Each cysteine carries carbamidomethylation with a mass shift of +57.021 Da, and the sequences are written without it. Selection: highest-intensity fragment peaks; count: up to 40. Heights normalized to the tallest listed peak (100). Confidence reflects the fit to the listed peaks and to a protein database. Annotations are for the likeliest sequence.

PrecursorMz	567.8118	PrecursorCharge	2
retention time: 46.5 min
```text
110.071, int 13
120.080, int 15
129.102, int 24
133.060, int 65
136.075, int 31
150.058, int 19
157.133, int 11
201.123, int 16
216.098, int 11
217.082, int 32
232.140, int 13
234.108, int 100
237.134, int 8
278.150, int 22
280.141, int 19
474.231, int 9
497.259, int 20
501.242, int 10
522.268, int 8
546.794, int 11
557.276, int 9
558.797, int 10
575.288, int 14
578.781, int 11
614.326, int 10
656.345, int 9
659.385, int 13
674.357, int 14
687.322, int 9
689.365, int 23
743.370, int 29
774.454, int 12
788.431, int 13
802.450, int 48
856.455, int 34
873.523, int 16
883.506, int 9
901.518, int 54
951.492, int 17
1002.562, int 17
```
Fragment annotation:
133.060 y1+
201.123 int. SL
216.098 y2-H2O+
217.082 y2-NH3+
234.108 y2+
689.365 b6+
774.454 a7+
802.450 b7+
873.523 a8+
883.506 b8-H2O+
901.518 b8+
1002.562 b9+
Candidate: KVSLTCLVTN - 0.85 or something else - 0.15
Modifications: only the fixed ones | Chemical formula: C48H87N13O16S | Calculated monoisotopic mass: 1133.6114 Da | Share of listed intensity explained: 49% | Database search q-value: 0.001 | Observed mass: 1133.609 Da | Residues whose order the peaks leave open: K1-C6

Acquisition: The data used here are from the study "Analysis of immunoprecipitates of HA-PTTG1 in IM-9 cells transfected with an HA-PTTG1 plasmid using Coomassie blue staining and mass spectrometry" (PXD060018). The sample is from Homo sapiens. The sample: strain: IM-9; material: cells; genotype: overexpression of HA-PTTG1; treatment: anti-HA immunoprecipitation (bait HA-PTTG1); extract: anti-HA agarose immunoprecipitate, SDS-PAGE gel bands. Enzymatic digestion was performed using trypsin. Which instrument and fragmentation? LTQ Orbitrap and HCD.